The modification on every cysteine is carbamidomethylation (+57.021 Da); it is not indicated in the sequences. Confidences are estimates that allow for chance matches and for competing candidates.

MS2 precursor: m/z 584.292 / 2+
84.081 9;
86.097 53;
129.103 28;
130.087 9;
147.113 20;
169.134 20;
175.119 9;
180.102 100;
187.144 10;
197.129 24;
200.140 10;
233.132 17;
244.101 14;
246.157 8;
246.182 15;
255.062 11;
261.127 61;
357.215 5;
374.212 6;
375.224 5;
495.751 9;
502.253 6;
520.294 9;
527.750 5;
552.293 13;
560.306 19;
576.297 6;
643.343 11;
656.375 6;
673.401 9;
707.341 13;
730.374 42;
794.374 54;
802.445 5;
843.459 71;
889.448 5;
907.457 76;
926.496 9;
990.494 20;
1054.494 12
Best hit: IM[Oxidation]LSM[Oxidation]GQEVK
Confidence in the match: very high, 99%
Calculated mass: 1166.5675 Da
Bonds covered: 8 of 9
Observed mass: 1166.569 Da
Peak annotations:
84.081 9 = K-NH3 immonium;
86.097 53 = L/I immonium;
129.103 28 = y1-H2O;
130.087 9 = y1-NH3;
147.113 20 = y1;
169.134 20 = none;
175.119 9 = none;
180.102 100 = none;
187.144 10 = none;
197.129 24 = b2-CH4SO;
200.140 10 = none;
233.132 17 = a2;
244.101 14 = none;
246.157 8 = none;
246.182 15 = y2;
255.062 11 = none;
261.127 61 = b2;
357.215 5 = y3-H2O;
374.212 6 = b3;
375.224 5 = y3;
495.751 9 = y9-CH4SO²⁺;
502.253 6 = none;
520.294 9 = none;
527.750 5 = y9²⁺;
552.293 13 = precursor-CH4SO²⁺;
560.306 19 = y5;
576.297 6 = none;
643.343 11 = y6-CH4SO;
656.375 6 = none;
673.401 9 = none;
707.341 13 = y6;
730.374 42 = y7-CH4SO;
794.374 54 = y7;
802.445 5 = none;
843.459 71 = y8-CH4SO;
889.448 5 = y8-H2O;
907.457 76 = y8;
926.496 9 = none;
990.494 20 = y9-CH4SO;
1054.494 12 = y9

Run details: Sample organism: Borreliella burgdorferi. The sample: run type: fraction series; strain: B31-5A4; extract: total proteome, high pH reversed-phase fractionation; fraction: fraction 4.